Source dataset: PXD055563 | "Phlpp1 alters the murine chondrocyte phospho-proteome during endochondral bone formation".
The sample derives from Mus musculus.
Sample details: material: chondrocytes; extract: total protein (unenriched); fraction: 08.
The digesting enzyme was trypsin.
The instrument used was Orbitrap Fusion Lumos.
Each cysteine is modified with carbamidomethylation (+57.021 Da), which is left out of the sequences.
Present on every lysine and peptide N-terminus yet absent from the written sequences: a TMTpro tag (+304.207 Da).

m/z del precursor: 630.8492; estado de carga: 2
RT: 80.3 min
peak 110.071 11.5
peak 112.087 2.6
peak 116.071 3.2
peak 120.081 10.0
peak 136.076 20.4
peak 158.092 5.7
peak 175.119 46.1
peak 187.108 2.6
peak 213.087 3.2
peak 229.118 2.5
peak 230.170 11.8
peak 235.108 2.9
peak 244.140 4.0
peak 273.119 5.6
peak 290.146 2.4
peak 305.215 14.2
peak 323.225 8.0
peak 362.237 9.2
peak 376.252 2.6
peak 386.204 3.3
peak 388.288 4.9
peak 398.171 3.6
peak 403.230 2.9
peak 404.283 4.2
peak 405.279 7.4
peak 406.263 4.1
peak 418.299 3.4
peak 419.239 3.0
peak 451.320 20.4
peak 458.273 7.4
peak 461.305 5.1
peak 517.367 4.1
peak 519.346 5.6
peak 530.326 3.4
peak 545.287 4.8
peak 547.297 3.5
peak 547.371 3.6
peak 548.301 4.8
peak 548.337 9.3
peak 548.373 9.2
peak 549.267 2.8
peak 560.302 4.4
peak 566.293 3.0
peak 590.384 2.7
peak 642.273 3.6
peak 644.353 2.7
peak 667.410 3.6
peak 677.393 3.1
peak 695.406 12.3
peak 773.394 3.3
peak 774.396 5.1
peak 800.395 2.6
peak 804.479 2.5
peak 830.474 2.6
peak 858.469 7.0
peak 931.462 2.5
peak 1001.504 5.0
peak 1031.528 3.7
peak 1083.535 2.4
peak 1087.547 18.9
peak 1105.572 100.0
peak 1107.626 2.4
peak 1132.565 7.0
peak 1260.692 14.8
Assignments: y1 = 175.12, y2 = 290.15, y3 = 403.23, y4 = 566.29, y6 = 800.40, b1 = 362.24, b2 = 461.31, b3 = 548.34, b4 = 695.41, b5 = 858.47, y1-17 = 158.09, y2-17 = 273.12, y3-17 = 386.20, y4-17 = 549.27, b3-18 = 530.33, b4-18 = 677.39, a4 = 667.41, a5 = 830.47, precursor = 1260.69, int. SFY = 398.17, R-17 immonium = 112.09, F immonium = 120.08, Y immonium = 136.08, tag ion = 305.22
Rank 1: GVSFYLDR (prob. 0.99)
Mods: only the fixed ones
Molecular formula: C52[13C]7H90N12[15N]2O16
Precursor mass error: +0.3 ppm
Intensity explained: 39%
Bonds covered: 7 of 7
Source protein: SUN domain-containing protein 1 (Sun1, Q9D666)
Location: 222-229
Protein's organism: Mus musculus
Measured neutral mass: 1259.684 Da
Order taken from the database: none